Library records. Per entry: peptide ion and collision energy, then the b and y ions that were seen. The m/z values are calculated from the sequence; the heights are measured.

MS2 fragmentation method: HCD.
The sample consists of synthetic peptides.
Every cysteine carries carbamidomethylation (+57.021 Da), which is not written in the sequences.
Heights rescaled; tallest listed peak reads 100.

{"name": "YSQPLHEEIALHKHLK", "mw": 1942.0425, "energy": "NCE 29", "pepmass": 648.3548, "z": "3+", "ions": [[147.113, 19, "y1"], [251.103, 3, "b2"], [260.197, 4, "y2"], [331.708, 3, "y5 2+"], [397.256, 16, "y3"], [525.351, 8, "y4"], [662.410, 11, "y5"], [677.883, 38, "y11 2+"], [734.425, 6, "y12 2+"], [775.494, 4, "y6"], [782.952, 100, "y13 2+"], [846.531, 12, "y7"], [890.497, 23, "y15 2+"], [1217.700, 5, "y10"]]}

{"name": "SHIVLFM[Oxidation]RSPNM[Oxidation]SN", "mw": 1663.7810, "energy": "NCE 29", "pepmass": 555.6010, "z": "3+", "ions": [[133.061, 76, "y1"], [220.093, 31, "y2"], [225.098, 100, "b2"], [338.182, 66, "b3"], [437.251, 31, "b4"], [500.773, 9, "b8 2+"], [544.289, 18, "b9 2+"], [550.335, 31, "b5"], [649.837, 71, "b11 2+"], [697.403, 8, "b6"], [723.355, 24, "b12 2+"], [766.871, 10, "b13 2+"]]}

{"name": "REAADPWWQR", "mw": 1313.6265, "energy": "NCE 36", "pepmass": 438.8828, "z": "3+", "ions": [[175.119, 28, "y1"], [245.132, 1, "y3 2+"], [286.151, 15, "b2"], [303.178, 20, "y2"], [320.656, 1, "b6 2+"], [357.188, 13, "b3"], [386.698, 2, "y5 2+"], [428.225, 24, "b4"], [489.257, 82, "y3"], [543.252, 100, "b5"], [640.305, 18, "b6"], [675.336, 29, "y4"], [772.389, 9, "y5"], [826.384, 2, "b7"]]}

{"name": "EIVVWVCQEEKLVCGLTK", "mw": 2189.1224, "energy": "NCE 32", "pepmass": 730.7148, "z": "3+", "ions": [[147.113, 41, "y1"], [243.134, 64, "b2"], [248.160, 29, "y2"], [342.202, 28, "b3"], [418.266, 12, "y4"], [441.271, 9, "b4"], [578.297, 34, "y5"], [652.848, 6, "y11 2+"], [677.365, 18, "y6"], [732.863, 68, "y12 2+"], [782.397, 70, "y13 2+"], [790.449, 17, "y7"], [875.437, 100, "y14 2+"], [918.544, 21, "y8"], [924.971, 32, "y15 2+"], [974.505, 29, "y16 2+"], [1022.516, 6, "b17 2+"], [1047.587, 12, "y9"], [1176.629, 14, "y10"], [1304.688, 9, "y11"], [1464.719, 14, "y12"]]}

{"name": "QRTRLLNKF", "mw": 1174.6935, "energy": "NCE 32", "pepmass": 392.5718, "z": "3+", "ions": [[166.086, 79, "y1"], [271.662, 19, "b4 2+"], [285.167, 4, "b2"], [294.181, 6, "y2"], [328.204, 10, "b5 2+"], [384.746, 24, "b6 2+"], [408.224, 3, "y3"], [441.767, 74, "b7 2+"], [505.815, 100, "b8 2+"], [768.484, 2, "b6"]]}

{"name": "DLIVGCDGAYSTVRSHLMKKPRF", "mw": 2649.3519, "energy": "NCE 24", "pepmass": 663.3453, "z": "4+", "ions": [[161.597, 1, "y2 2+"], [166.086, 2, "y1"], [229.118, 20, "b2"], [342.202, 20, "b3"], [441.271, 5, "b4"], [460.281, 1, "y7 2+"], [498.292, 1, "b5"], [626.677, 4, "y16 3+"], [658.323, 1, "b6"], [665.019, 4, "y17 3+"], [675.430, 1, "y5"], [718.363, 13, "y18 3+"], [737.370, 88, "y19 3+"], [770.393, 100, "y20 3+"], [793.951, 2, "y13 2+"], [808.088, 20, "y21 3+"], [875.483, 2, "y14 2+"], [911.001, 1, "y15 2+"], [939.512, 3, "y16 2+"], [997.025, 3, "y17 2+"], [1105.552, 2, "y19 2+"]]}

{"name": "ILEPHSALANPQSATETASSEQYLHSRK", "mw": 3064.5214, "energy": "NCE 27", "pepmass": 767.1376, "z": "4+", "ions": [[147.113, 2, "y1"], [227.175, 8, "b2"], [356.218, 3, "b3"], [390.246, 3, "y3"], [523.785, 3, "b10 2+"], [527.305, 4, "y4"], [572.311, 4, "b11 2+"], [590.330, 3, "b5"], [617.812, 4, "y10 2+"], [640.389, 2, "y5"], [653.331, 9, "y11 2+"], [673.996, 82, "y18 3+"], [679.857, 6, "b13 2+"], [703.855, 14, "y12 2+"], [712.010, 7, "y19 3+"], [748.399, 9, "b7"], [768.376, 100, "y13 2+"], [773.384, 3, "y21 3+"], [818.900, 26, "y14 2+"], [854.418, 20, "y15 2+"], [861.483, 6, "b8"], [897.935, 65, "y16 2+"], [904.111, 4, "y25 3+"], [932.520, 15, "b9"], [961.964, 11, "y17 2+"], [1010.490, 28, "y18 2+"], [1046.563, 40, "b10"], [1067.512, 4, "y19 2+"], [1234.617, 3, "y10"]]}

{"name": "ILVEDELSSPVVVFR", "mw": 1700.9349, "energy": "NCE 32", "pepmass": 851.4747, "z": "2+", "ions": [[175.119, 8, "y1"], [227.175, 67, "b2"], [322.187, 13, "y2"], [326.244, 12, "b3"], [421.256, 15, "y3"], [455.286, 5, "b4"], [520.324, 8, "y4"], [570.313, 5, "b5"], [619.393, 2, "y5"], [699.356, 9, "b6"], [716.445, 44, "y6"], [803.477, 41, "y7"], [812.440, 1, "b7"], [890.509, 100, "y8"], [1003.594, 51, "y9"], [1132.636, 28, "y10"], [1247.663, 50, "y11"], [1376.706, 57, "y12"], [1475.774, 31, "y13"]]}

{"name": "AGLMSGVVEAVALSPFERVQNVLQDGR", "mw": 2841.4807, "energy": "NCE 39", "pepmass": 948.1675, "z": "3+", "ions": [[129.066, 2, "b2"], [175.119, 17, "y1"], [232.140, 100, "y2"], [238.117, 2, "y4 2+"], [242.150, 18, "b3"], [347.167, 5, "y3"], [460.222, 4, "b5"], [465.244, 2, "y8 2+"], [475.226, 4, "y4"], [588.310, 6, "y5"], [592.828, 11, "y10 2+"], [687.378, 4, "y6"], [779.410, 17, "y13 2+"], [801.421, 5, "y7"], [929.480, 5, "y8"], [957.511, 10, "b19 2+"], [1021.541, 32, "b20 2+"], [1028.548, 7, "y9"], [1184.638, 3, "b23 2+"], [1184.649, 3, "y10"], [1192.140, 29, "y22 2+"]]}